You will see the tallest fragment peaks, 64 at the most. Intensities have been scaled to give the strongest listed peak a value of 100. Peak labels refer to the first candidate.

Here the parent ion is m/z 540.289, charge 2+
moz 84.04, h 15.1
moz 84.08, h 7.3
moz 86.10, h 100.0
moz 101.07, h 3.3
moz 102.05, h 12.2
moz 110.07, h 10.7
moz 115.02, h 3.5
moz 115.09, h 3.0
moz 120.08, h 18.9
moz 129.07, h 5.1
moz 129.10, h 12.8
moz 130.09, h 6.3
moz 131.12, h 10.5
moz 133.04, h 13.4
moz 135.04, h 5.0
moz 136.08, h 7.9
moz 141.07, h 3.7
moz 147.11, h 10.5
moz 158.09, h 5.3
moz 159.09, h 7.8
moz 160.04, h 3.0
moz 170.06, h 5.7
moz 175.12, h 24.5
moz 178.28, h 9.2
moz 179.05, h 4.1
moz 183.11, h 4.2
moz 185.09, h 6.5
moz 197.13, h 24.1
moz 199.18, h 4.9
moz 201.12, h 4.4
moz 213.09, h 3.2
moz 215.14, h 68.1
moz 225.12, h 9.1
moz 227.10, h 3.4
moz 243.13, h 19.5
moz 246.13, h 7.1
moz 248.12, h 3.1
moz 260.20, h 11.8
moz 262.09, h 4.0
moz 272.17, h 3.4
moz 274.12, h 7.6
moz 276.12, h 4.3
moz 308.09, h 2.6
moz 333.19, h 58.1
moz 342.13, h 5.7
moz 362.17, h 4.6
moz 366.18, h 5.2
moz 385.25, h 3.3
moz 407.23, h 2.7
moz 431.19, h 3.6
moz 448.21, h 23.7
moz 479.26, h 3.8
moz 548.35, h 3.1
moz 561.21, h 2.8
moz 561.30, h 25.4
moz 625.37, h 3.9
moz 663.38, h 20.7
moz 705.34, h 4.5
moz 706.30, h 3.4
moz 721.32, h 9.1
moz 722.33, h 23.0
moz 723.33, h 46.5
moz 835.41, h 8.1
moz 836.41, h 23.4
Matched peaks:
  84.04 imm. E-H2O
  84.08 imm. K-NH3
  86.10 imm. L/I
  102.05 imm. E
  110.07 imm. H
  129.10 y1-H2O
  130.09 y1-NH3
  147.11 y1
  185.09 a2
  213.09 b2
  260.20 y2
  342.13 b3
  366.18 int HLD
  479.26 int LHLD
  625.37 y5
Match: DPELHLDIK
Estimated confidence: tentative
Observed mass: 1078.563 Da

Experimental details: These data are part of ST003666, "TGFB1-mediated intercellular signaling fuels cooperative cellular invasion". Species: Homo sapiens. Conditioned media from leader and follower cultures; label-free LC-MS/MS proteomics on Orbitrap Fusion Lumos, searched against human UniProtKB/Swiss-Prot. Sample conditions: material: conditioned medium; strain: leader subpopulation. The peptides come from proteins digested with trypsin. Setup: Thermo Orbitrap Fusion Lumos Tribrid, HCD.